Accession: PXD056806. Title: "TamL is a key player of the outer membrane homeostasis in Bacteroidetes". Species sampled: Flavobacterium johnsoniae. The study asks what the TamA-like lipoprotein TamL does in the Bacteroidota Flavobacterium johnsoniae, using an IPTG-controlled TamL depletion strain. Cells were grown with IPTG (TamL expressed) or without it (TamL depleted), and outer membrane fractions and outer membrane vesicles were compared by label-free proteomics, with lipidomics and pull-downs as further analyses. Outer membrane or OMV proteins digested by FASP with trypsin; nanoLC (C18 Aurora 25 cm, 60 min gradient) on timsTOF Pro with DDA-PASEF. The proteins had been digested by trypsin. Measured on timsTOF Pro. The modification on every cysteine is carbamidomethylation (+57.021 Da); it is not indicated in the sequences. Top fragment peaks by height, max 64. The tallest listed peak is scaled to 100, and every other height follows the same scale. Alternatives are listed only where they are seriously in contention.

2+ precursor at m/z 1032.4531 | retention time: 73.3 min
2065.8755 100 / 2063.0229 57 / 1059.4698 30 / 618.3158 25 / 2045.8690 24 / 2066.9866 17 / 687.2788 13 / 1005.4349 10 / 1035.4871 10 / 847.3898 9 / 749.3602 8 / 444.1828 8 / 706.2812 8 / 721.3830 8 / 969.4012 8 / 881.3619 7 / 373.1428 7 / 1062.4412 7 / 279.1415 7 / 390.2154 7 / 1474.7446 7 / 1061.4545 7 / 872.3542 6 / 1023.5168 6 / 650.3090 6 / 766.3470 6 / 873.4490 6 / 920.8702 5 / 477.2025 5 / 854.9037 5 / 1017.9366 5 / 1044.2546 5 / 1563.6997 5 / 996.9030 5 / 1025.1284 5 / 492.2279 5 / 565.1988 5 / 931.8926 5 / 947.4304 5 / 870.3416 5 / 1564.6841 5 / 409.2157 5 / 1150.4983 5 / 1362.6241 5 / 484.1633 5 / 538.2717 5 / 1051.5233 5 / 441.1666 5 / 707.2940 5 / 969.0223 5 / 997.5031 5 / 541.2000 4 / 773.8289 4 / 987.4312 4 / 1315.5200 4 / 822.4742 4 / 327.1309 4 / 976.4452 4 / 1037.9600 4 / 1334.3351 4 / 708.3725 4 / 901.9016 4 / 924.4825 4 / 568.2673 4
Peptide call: EDQQGFNSVYM[Oxidation]MLDSGAR, strong
PTMs: oxidation on M11 | Formula: C85H130N24O32S2 | Calculated mass: 2062.8724 Da | Precursor error: +9.3 ppm | Cleavages seen: 6 of 17 | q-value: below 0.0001 | Observed mass: 2062.892 Da
Marked peaks:
| m/z | ion |
|---|---|
| 373.1428 | b3 |
| 390.2154 | y4 |
| 484.1633 | b4-NH3 |
| 541.2000 | b5-NH3 |
| 618.3158 | y6 |
| 687.2788 | b6-H2O |
| 749.3602 | y7 |
| 773.8289 | y14-NH3^2 |
| 901.9016 | y16-NH3^2 |
| 987.4312 | b9-H2O |
| 1005.4349 | b9 |
| 1059.4698 | y9 |
| 1150.4983 | b10-H2O |
| 1315.5200 | b11 |
| 1563.6997 | y14 |